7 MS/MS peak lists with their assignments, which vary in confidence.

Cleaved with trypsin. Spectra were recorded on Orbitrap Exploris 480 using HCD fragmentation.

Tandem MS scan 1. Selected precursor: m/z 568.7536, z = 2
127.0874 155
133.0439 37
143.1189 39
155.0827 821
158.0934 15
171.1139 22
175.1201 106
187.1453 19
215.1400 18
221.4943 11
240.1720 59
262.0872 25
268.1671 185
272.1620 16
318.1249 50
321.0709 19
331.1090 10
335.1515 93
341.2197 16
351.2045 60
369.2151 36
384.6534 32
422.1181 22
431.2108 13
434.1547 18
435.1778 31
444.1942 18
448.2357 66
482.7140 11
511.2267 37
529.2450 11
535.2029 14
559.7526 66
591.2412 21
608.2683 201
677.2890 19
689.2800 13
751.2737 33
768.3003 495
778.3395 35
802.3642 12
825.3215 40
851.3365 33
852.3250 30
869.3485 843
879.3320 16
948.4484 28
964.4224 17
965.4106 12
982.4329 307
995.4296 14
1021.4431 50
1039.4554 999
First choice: PGLTC[Carbamidomethyl]C[Carbamidomethyl]IC[Carbamidomethyl]R
Certainty: 99%
Formula: C44H77N15O14S3; Calculated mass: 1135.4937 Da; Precursor mass error: -0.9 ppm; Order not fixed by the main ion series: none
Fragment matches: 127.0874 is a2; 133.0439 is imm. C(cam); 143.1189 is internal GL-CO; 155.0827 is b2; 158.0934 is y1-NH3; 171.1139 is internal GL; 175.1201 is y1; 187.1453 is internal LT-CO; 215.1400 is internal LT; 240.1720 is a3; 262.0872 is internal TC[Carbamidomethyl]; 268.1671 is b3; 272.1620 is internal GLT; 318.1249 is y2-NH3; 321.0709 is internal C[Carbamidomethyl]C[Carbamidomethyl]; 335.1515 is y2; 341.2197 is a4; 351.2045 is b4-H2O; 369.2151 is b4; 384.6534 is y5²⁺; 422.1181 is internal TC[Carbamidomethyl]C[Carbamidomethyl]; 431.2108 is y3-NH3; 434.1547 is internal C[Carbamidomethyl]C[Carbamidomethyl]I; 435.1778 is y6²⁺; 448.2357 is y3; 482.7140 is y7-H2O²⁺; 529.2450 is b5; 535.2029 is internal LTC[Carbamidomethyl]C[Carbamidomethyl]; 559.7526 is parent-H2O²⁺; 591.2412 is y4-NH3; 608.2683 is y4; 689.2800 is b6; 751.2737 is y5-NH3; 768.3003 is y5; 802.3642 is b7; 851.3365 is y6-H2O; 852.3250 is y6-NH3; 869.3485 is y6; 964.4224 is y7-H2O; 965.4106 is y7-NH3; 982.4329 is y7; 1021.4431 is y8-H2O; 1039.4554 is y8

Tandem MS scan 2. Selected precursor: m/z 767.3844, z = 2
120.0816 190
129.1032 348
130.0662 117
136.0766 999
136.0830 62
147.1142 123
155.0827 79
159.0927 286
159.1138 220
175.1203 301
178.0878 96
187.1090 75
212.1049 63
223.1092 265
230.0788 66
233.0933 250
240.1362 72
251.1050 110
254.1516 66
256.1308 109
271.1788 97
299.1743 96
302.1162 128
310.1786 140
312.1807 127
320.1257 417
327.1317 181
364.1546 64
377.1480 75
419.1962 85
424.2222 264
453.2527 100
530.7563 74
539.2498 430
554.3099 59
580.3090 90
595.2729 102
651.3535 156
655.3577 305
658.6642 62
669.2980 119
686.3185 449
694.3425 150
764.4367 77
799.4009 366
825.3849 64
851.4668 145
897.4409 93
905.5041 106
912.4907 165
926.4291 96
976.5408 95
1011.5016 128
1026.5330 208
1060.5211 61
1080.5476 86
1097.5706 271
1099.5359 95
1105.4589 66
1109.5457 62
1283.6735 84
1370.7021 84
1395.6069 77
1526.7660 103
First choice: YSSVANLLFN[Deamidated]NYK
Certainty: 90%
Other candidates: YSSVANLLFNN[Deamidated]YK [10%]
Same sequence; the site is what is uncertain.
Formula: C71H104N16O22; Calculated mass: 1532.7511 Da; Precursor mass error: +2.0 ppm; Order not fixed by the main ion series: S3-V4
Fragment matches (best match): 120.0816 is imm. F; 129.1032 is y1-H2O; 136.0766 is imm. Y; 147.1142 is y1; 159.1138 is internal SV-CO; 187.1090 is internal SV; 223.1092 is a2; 230.0788 is internal N[Deamidated]N; 233.0933 is b2-H2O; 251.1050 is b2; 299.1743 is internal ANL; 310.1786 is y2; 320.1257 is b3-H2O; 377.1480 is internal FN[Deamidated]N; 419.1962 is b4-H2O; 424.2222 is y3; 539.2498 is y4; 669.2980 is y5-NH3; 686.3185 is y5; 799.4009 is y6; 912.4907 is y7; 1026.5330 is y8; 1080.5476 is y9-NH3; 1097.5706 is y9; 1283.6735 is y11; 1370.7021 is y12

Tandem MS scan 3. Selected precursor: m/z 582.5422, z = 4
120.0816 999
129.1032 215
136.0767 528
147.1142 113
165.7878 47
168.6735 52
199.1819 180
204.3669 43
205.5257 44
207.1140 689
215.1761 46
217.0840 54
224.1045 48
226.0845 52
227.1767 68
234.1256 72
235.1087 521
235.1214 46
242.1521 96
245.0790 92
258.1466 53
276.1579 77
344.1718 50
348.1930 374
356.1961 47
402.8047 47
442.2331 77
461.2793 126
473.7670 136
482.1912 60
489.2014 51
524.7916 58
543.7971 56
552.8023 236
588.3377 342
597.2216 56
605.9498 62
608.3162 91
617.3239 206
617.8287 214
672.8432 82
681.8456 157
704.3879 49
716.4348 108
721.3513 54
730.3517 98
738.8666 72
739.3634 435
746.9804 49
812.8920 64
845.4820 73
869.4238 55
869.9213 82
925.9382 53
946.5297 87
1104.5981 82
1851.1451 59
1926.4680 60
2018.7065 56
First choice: AYLLQNFN[Deamidated]EEGTTEKPSKEK
Certainty: 80%
Other candidates: AYLLQNFNEEGTTEKPSKEK as its M+1 isotope [5%]; AYLLQN[Deamidated]FNEEGTTEKPSKEK [5%]
Fragment matches (best match): 120.0816 is imm. F; 129.1032 is y1-H2O; 136.0767 is imm. Y; 147.1142 is y1; 199.1819 is internal LL-CO; 207.1140 is a2; 217.0840 is internal N[Deamidated]E-CO; 227.1767 is internal LL; 235.1087 is b2; 242.1521 is internal LQ; 245.0790 is internal N[Deamidated]E; 258.1466 is y2-H2O; 276.1579 is y2; 348.1930 is b3; 356.1961 is internal LQN; 442.2331 is internal EKPS; 461.2793 is b4; 473.7670 is y8²⁺; 543.7971 is y10-H2O²⁺; 552.8023 is y10²⁺; 588.3377 is y5; 608.3162 is y11-H2O²⁺; 617.3239 is y11²⁺; 617.8287 is y11²⁺ M+1; 672.8432 is y12-H2O²⁺; 681.8456 is y12²⁺; 716.4348 is y6; 730.3517 is y13-H2O²⁺; 739.3634 is y13²⁺; 812.8920 is y14²⁺; 845.4820 is y7; 869.9213 is y15²⁺; 946.5297 is y8; 1104.5981 is y10

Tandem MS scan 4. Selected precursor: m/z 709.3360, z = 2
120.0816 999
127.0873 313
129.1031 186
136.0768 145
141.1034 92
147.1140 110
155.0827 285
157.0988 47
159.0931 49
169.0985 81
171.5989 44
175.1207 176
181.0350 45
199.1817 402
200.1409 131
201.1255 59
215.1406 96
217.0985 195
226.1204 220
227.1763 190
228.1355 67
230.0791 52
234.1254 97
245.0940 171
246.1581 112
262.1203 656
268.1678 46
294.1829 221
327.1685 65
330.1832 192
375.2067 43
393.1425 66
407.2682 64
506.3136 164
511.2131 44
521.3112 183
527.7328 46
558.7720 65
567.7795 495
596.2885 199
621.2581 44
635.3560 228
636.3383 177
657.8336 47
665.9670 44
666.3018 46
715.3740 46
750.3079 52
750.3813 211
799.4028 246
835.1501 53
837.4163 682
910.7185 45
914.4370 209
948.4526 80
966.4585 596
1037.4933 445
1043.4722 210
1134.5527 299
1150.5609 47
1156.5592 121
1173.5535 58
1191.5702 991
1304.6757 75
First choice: FNIEDYN[Deamidated]NIFK
Certainty: 95%
Formula: C66H92N14O21; Calculated mass: 1416.6561 Da; Precursor mass error: +0.9 ppm; Order not fixed by the main ion series: F1-N2
Fragment matches: 120.0816 is imm. F; 129.1031 is y1-H2O; 136.0768 is imm. Y; 147.1140 is y1; 234.1254 is a2; 245.0940 is b2-NH3; 262.1203 is b2; 294.1829 is y2; 375.2067 is b3; 393.1425 is internal YN[Deamidated]N; 407.2682 is y3; 521.3112 is y4; 636.3383 is y5; 799.4028 is y6; 914.4370 is y7; 1043.4722 is y8; 1156.5592 is y9

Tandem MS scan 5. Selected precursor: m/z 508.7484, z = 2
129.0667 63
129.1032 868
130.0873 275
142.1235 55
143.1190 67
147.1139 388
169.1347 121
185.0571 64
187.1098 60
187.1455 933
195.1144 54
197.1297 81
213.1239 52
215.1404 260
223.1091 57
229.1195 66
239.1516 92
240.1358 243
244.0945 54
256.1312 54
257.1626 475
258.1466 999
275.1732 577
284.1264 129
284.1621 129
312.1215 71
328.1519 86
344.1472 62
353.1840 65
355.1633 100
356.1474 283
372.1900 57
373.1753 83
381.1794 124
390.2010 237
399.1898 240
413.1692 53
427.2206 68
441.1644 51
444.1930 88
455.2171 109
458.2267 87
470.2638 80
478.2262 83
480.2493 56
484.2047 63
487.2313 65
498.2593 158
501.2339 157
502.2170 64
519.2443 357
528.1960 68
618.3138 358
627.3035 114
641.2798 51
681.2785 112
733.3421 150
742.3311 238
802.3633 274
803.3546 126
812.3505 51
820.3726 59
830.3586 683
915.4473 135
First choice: TLS[Dehydrated]DVEDQK
Certainty: 85%
Formula: C42H69N11O18; Calculated mass: 1015.4822 Da; Precursor mass error: +0.0 ppm; Order not fixed by the main ion series: none
Fragment matches: 129.1032 is y1-H2O; 130.0873 is y1-NH3; 147.1139 is y1; 185.0571 is internal S[Dehydrated]D; 187.1455 is a2; 197.1297 is b2-H2O; 215.1404 is b2; 229.1195 is internal VE; 244.0945 is internal DQ; 257.1626 is y2-H2O; 258.1466 is y2-NH3; 275.1732 is y2; 284.1264 is internal S[Dehydrated]DV; 284.1621 is b3; 344.1472 is internal DVE; 372.1900 is y3-H2O; 373.1753 is y3-NH3; 381.1794 is b4-H2O; 390.2010 is y3; 399.1898 is b4; 413.1692 is internal S[Dehydrated]DVE; 458.2267 is y8²⁺; 470.2638 is a5; 480.2493 is b5-H2O; 498.2593 is b5; 501.2339 is y4-H2O; 502.2170 is y4-NH3; 519.2443 is y4; 618.3138 is y5; 627.3035 is b6; 733.3421 is y6; 742.3311 is b7; 802.3633 is y7; 915.4473 is y8

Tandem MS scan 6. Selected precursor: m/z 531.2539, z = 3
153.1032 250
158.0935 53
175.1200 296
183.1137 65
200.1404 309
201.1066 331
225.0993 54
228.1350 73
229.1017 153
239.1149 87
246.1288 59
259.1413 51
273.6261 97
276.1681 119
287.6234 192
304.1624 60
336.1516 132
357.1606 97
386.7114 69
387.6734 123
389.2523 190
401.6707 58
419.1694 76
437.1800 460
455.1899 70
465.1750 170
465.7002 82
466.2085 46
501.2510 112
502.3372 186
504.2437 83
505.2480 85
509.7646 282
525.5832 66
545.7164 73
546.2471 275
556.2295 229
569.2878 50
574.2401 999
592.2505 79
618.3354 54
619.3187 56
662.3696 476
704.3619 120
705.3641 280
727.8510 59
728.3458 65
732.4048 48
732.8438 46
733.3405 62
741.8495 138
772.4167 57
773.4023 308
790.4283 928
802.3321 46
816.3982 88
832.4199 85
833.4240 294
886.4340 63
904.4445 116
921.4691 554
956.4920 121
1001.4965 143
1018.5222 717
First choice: HTT[Dehydrated]DHPMQC[Carbamidomethyl]ILTR
Certainty: 50%
Other candidates: HTTD[Dehydrated]HPMQC[Carbamidomethyl]ILTR [25%]
Same sequence; the site is what is uncertain.
Fragment matches (best match): 158.0935 is y1-NH3; 175.1200 is y1; 201.1066 is internal PM-CO; 229.1017 is internal PM; 239.1149 is b2; 259.1413 is y2-NH3; 276.1681 is y2; 287.6234 is b5²⁺; 336.1516 is b6²⁺; 357.1606 is internal PMQ; 386.7114 is y6-H2O²⁺; 389.2523 is y3; 401.6707 is b7²⁺; 419.1694 is b4-H2O; 437.1800 is b4; 465.7002 is b8²⁺; 501.2510 is y8-NH3²⁺; 502.3372 is y4; 509.7646 is y8²⁺; 525.5832 is parent-NH3³⁺; 545.7164 is b9²⁺; 546.2471 is a5; 556.2295 is b5-H2O; 569.2878 is y9-H2O²⁺; 574.2401 is b5; 662.3696 is y5; 727.8510 is y12²⁺; 772.4167 is y6-H2O; 773.4023 is y6-NH3; 790.4283 is y6; 802.3321 is b7; 904.4445 is y7-NH3; 921.4691 is y7; 1001.4965 is y8-NH3; 1018.5222 is y8

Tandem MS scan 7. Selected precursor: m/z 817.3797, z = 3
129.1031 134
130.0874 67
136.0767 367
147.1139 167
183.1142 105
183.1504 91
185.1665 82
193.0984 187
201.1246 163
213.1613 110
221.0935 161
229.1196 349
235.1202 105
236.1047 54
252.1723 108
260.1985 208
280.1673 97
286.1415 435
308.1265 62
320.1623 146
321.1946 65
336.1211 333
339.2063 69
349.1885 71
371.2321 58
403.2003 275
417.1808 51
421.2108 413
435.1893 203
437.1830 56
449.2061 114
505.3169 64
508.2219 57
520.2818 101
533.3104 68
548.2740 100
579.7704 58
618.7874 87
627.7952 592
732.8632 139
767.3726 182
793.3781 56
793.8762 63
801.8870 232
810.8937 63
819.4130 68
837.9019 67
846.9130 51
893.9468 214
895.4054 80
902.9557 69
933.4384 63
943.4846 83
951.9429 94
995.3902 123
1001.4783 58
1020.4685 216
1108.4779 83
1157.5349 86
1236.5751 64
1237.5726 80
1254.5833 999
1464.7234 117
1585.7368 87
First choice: LDGYVLASS[Phospho]PIPHSDWNEELK
Certainty: 95%
Formula: C107H161N26O38P; Calculated mass: 2449.1203 Da; Precursor mass error: -1.2 ppm; Order not fixed by the main ion series: L1-D2, A7-S9, P10-I11, D15-E19
Fragment matches: 129.1031 is y1-H2O; 130.0874 is y1-NH3; 136.0767 is imm. Y; 147.1139 is y1; 185.1665 is internal VL-CO; 193.0984 is internal GY-CO; 201.1246 is a2; 213.1613 is internal VL; 221.0935 is internal GY; 229.1196 is b2; 235.1202 is internal PH; 260.1985 is y2; 286.1415 is b3; 320.1623 is internal GYV; 336.1211 is internal DGY; 371.2321 is y3-H2O; 421.2108 is a4; 435.1893 is internal DGYV; 437.1830 is internal PHSD; 449.2061 is b4; 520.2818 is a5; 548.2740 is b5; 618.7874 is y10-H2O²⁺; 627.7952 is y10²⁺; 732.8632 is y12²⁺; 767.3726 is y13-H3PO4²⁺; 810.8937 is y14-H3PO4²⁺; 895.4054 is y15²⁺; 902.9557 is y16-H3PO4²⁺; 933.4384 is y7; 951.9429 is y16²⁺; 1001.4783 is y17²⁺; 1020.4685 is y8; 1157.5349 is y9; 1236.5751 is y10-H2O; 1237.5726 is y10-H2O M+1; 1254.5833 is y10; 1464.7234 is y12